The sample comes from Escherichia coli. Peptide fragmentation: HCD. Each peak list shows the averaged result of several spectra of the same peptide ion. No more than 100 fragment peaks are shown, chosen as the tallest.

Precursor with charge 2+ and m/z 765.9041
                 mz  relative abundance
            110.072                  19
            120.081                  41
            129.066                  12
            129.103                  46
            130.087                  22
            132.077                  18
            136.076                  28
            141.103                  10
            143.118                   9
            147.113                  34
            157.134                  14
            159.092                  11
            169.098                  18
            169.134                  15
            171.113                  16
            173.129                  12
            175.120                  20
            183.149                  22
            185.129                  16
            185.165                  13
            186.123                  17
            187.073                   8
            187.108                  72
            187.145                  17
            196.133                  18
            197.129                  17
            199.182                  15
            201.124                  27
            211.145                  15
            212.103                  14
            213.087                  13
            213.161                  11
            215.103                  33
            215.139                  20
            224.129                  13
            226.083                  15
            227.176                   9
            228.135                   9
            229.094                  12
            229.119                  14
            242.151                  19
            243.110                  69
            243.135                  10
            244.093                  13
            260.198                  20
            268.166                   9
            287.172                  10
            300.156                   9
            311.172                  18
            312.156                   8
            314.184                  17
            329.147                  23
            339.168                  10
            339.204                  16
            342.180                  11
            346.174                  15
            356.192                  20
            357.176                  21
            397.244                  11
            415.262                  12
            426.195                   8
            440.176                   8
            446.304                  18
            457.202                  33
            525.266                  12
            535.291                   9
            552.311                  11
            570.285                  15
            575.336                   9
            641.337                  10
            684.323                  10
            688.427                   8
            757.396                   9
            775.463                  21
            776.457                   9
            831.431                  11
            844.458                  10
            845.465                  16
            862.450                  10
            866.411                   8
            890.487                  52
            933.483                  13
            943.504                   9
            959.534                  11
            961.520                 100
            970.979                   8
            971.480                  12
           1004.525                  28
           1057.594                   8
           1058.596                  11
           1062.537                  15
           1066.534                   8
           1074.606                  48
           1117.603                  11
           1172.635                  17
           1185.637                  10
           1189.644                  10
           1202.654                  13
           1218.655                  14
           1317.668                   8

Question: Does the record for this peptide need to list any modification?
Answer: No reportable modification.

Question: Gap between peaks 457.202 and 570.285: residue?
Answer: The difference is 113.083, which corresponds to leucine or isoleucine (L/I), residue mass 113.084.

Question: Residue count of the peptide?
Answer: 14 residues in total.

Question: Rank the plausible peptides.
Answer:
* DVNQLADSLESVLK, high

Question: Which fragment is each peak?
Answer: y1-H2O at 129.103, y1-NH3 at 130.087, y1 at 147.113, a2 at 187.108, b2 at 215.103, y2 at 260.198, internal-LAD at 300.156, b3 at 329.147, internal-VNQ at 342.180, internal-NQL at 356.192, b4-NH3 at 440.176, y4 at 446.304, b4 at 457.202, b5 at 570.285, y5 at 575.336, b6 at 641.337, y6 at 688.427, p-NH3²⁺ at 757.396, y7 at 775.463, y7 iso1 at 776.457, y8 at 890.487, y9-H2O at 943.504, y9 at 961.520, y10-NH3 at 1057.594, y10-NH3 iso1 at 1058.596, y10 at 1074.606, y11-NH3 at 1185.637, y11 at 1202.654

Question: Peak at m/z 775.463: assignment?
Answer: At m/z 775.463 the ion is y7, which denotes the last 7 residues (SLESVLK), charge 1+.

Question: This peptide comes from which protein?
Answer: Uncharacterized protein YgaM (ygaM, P0ADQ7), residues 20 to 33.

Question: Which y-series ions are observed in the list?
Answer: y1, y2, y4, y5, y6, y7, y8, y9, y10 and y11.

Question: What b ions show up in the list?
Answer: b2, b3, b4, b5 and b6.